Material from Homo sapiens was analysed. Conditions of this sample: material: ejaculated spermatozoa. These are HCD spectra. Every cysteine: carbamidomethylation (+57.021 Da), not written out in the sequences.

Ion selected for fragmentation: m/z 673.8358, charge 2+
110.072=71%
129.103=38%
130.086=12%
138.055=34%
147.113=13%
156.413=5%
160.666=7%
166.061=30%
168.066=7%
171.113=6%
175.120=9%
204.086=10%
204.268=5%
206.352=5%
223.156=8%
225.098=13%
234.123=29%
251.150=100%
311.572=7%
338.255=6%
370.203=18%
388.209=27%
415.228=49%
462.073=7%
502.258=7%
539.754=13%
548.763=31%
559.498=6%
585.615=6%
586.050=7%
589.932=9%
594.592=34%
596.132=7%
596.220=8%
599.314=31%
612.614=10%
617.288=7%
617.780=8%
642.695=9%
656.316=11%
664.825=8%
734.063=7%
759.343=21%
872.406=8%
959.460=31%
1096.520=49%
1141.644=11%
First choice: LHHSICPSPGNK
How sure: 0.99
Other candidates: none
Elemental formula: C57H91N19O17S; Theoretical neutral mass: 1345.6561 Da; Explained intensity: 62%; Cleavages seen: 8 of 11; Neutral mass: 1345.657 Da; Residues whose order the peaks leave open: S4-I5, P9-N11
Fragment assignments: b2 at 251.150, immonium H at 110.072, y10 at 1096.520, y4 at 415.228, y1-H2O at 129.103, y9 at 959.460, y6 at 599.314, y10++ at 548.763, b3 at 388.209, y7 at 759.343, y1 at 147.113, internal HS at 225.098, y10-H2O++ at 539.754, y1-NH3 at 130.086, p-H2O++ at 664.825, a2 at 223.156, y5 at 502.258, y11++ at 617.288